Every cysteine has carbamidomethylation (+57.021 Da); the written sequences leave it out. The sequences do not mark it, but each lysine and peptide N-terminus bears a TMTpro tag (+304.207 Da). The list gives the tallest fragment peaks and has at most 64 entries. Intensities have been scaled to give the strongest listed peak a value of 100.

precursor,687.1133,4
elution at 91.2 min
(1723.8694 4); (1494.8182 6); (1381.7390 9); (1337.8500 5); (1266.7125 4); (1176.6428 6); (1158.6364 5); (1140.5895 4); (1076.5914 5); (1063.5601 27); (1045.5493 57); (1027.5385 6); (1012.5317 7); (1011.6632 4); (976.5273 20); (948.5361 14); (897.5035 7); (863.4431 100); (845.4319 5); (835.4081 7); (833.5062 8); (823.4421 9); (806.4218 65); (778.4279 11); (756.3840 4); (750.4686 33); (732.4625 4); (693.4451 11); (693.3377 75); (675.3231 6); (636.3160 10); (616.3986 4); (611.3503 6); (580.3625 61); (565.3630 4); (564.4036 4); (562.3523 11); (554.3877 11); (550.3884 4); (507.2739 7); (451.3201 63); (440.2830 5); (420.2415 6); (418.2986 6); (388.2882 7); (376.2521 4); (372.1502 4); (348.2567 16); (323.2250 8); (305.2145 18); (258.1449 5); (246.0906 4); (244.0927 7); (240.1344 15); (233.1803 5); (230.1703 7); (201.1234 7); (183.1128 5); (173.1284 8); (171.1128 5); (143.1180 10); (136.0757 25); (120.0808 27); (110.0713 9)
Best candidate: DSEGLGISIIGMGAGADM(ox)GLEK
Estimated confidence: 0.99
Molecular formula: C104[13C]14H199N25[15N]4O40S2; Intensity explained: 77%
Fragment ions: internal-GL-CO = 143.12 | internal-GL = 171.11 | internal-IS-CO = 173.13 | internal-IS-H2O = 183.11 | internal-IS = 201.12 | internal-GIS-H2O = 240.13 | internal-GAD = 244.09 | internal-GMG = 246.09 | internal-GIS = 258.14 | tag ion = 305.21 | b1 = 420.24 | y1 = 451.32 | b2 = 507.27 | y2-H2O = 562.35 | y2 = 580.36 | b3 = 636.32 | b4-H2O = 675.32 | b4 = 693.34 | y3 = 693.45 | y4-H2O = 732.46 | y4 = 750.47 | a5 = 778.43 | b5 = 806.42 | y5-CH4SO = 833.51 | b6-H2O = 845.43 | b6 = 863.44 | y5 = 897.50 | a7 = 948.54 | b7 = 976.53 | y6 = 1012.53 | b8-H2O = 1045.55 | b8 = 1063.56 | y8-CH4SO = 1076.59 | y8 = 1140.59 | b9-H2O = 1158.64 | b9 = 1176.64

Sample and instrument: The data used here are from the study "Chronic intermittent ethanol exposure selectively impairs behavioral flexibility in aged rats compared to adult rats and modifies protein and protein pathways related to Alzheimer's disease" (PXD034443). The sample was taken from Rattus norvegicus. Sample conditions: material: hippocampus; time: aged (70 weeks old at start); tmt mix: ethanol gavage and water gavage rats; fraction: 1. The protein sample was treated with trypsin for digestion. The peptides were measured on Q Exactive HF.